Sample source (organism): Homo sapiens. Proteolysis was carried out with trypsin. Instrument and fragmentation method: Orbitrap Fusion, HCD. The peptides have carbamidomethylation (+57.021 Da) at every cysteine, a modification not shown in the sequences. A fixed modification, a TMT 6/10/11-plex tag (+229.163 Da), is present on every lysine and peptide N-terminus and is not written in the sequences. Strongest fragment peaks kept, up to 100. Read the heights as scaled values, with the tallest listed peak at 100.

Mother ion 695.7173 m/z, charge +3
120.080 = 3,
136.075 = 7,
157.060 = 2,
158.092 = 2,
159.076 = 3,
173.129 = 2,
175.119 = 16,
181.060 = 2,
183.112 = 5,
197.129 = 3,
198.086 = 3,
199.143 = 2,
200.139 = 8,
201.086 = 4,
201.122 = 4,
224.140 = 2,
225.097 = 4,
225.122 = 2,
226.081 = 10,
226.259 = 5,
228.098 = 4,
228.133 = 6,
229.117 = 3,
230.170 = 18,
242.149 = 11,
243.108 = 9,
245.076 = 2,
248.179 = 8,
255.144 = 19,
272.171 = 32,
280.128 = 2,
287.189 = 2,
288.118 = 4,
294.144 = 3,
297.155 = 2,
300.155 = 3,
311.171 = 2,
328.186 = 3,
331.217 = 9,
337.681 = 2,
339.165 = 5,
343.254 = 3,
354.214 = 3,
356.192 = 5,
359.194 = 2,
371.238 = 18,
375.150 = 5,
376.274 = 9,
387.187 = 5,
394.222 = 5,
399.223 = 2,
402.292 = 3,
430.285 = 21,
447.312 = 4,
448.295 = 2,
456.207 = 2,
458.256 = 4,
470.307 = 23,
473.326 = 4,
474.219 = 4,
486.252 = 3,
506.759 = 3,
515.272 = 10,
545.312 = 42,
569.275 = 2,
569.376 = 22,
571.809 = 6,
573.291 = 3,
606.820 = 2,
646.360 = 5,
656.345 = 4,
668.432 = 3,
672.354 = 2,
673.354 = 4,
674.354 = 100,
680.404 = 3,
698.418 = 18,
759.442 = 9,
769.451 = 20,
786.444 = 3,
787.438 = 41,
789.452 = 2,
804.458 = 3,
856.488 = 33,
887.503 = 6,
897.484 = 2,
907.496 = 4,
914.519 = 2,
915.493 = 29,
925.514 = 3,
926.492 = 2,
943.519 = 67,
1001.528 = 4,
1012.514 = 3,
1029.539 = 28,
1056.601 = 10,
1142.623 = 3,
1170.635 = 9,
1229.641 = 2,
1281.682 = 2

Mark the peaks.
158.092 (y1-NH3+); 159.076 (int SA); 173.129 (int LS-CO); 175.119 (y1+); 183.112 (int LS-H2O); 197.129 (int VP); 199.143 (int VV); 200.139 (int NL-CO); 201.086 (int AE); 201.122 (int LS); 228.133 (int NL); 229.117 (int EV); 230.170 (whole tag); 242.149 (int LQ); 243.108 (int QN); 245.076 (int N[Deamidated]E); 255.144 (y2-NH3+); 272.171 (y2+); 288.118 (int SAE); 300.155 (int AEV); 328.186 (int EVV); 331.217 (b1+); 354.214 (y3-NH3+); 356.192 (int LQN); 359.194 (int LSSA); 371.238 (y3+); 375.150 (int SSAE); 387.187 (int SAEV); 399.223 (int AEVV); 402.292 (a2+); 430.285 (b2+); 470.307 (y4+); 545.312 (b3+); 569.376 (y5+); 646.360 (a4+); 656.345 (b4-H2O+); 674.354 (b4+); 680.404 (y6-H2O+); 698.418 (y6+); 759.442 (a5+); 769.451 (y7+); 787.438 (b5+); 856.488 (y8+); 887.503 (a6+); 897.484 (b6-H2O+); 915.493 (b6+); 925.514 (y9-H2O+); 926.492 (y9-NH3+); 943.519 (y9+); 1012.514 (b7-NH3+); 1029.539 (b7+); 1056.601 (y10+); 1142.623 (b8+); 1170.635 (y11+); 1281.682 (y12-NH3+)

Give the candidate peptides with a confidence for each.
TVN[Deamidated]ELQNLSSAEVVVPR (99%)

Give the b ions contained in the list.
b1, b2, b3, b4, b5, b6, b7 and b8.

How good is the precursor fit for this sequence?
A theoretical m/z of 695.7178 puts the error at -0.8 ppm.

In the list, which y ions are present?
y1, y2, y3, y4, y5, y6, y7, y8, y9, y10 and y11.

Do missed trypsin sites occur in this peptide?
Zero missed sites.